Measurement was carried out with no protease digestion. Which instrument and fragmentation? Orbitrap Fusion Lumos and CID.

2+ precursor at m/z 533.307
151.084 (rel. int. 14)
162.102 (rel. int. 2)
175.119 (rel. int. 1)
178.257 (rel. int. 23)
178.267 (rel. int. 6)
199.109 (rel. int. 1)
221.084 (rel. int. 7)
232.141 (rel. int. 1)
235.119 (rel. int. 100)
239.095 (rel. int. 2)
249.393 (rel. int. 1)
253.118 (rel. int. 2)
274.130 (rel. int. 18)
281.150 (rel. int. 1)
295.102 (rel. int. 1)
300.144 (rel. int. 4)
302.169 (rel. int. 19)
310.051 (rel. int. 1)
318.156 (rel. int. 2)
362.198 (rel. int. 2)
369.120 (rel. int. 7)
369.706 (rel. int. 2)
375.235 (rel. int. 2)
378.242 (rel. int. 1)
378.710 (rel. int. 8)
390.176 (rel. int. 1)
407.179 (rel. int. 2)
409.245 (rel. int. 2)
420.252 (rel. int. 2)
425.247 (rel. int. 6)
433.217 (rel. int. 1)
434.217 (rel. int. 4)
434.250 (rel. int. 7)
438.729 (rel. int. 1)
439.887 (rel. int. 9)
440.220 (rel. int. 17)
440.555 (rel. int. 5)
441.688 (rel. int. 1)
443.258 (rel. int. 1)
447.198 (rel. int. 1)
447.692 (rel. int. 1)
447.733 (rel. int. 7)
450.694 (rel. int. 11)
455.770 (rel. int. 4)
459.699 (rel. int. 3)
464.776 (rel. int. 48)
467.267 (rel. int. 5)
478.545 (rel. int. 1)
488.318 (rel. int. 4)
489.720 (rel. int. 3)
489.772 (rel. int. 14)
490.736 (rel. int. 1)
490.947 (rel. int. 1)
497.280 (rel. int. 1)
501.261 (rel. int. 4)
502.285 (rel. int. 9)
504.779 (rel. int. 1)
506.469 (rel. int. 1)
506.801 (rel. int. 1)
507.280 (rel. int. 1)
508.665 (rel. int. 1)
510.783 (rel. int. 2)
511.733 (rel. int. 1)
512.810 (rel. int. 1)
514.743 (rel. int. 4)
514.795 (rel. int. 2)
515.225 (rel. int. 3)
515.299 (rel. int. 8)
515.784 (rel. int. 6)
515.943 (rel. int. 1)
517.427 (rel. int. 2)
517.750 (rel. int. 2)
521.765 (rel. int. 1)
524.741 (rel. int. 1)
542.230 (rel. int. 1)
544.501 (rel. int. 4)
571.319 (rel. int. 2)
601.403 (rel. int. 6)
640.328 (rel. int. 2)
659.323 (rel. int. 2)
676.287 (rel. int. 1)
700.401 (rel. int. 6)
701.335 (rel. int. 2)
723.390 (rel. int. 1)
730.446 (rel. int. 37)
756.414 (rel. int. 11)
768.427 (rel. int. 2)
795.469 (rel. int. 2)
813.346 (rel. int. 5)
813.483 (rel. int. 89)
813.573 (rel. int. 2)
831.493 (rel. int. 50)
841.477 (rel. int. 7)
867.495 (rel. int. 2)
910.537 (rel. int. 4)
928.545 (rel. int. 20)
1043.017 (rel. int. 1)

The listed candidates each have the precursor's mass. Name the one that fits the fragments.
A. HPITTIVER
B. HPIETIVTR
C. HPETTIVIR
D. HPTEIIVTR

The answer is HPTEIIVTR, option D. Count the b and y ions that match: 5 for A, 7 for B, 6 for C and 9 for D.

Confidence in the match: firm
Fragment assignments:
- b2, 235.119
- y7-18, 813.483
- y7, 831.493
- y8^2, 464.776
- y6, 730.446
- y8, 928.545
- y5, 601.403
- y8-18, 910.537
- y4, 488.318
- y8-18^2, 455.770
- b3-18, 318.156
- y3, 375.235
- b4-18, 447.198
- y1, 175.119
- internal PT, 199.109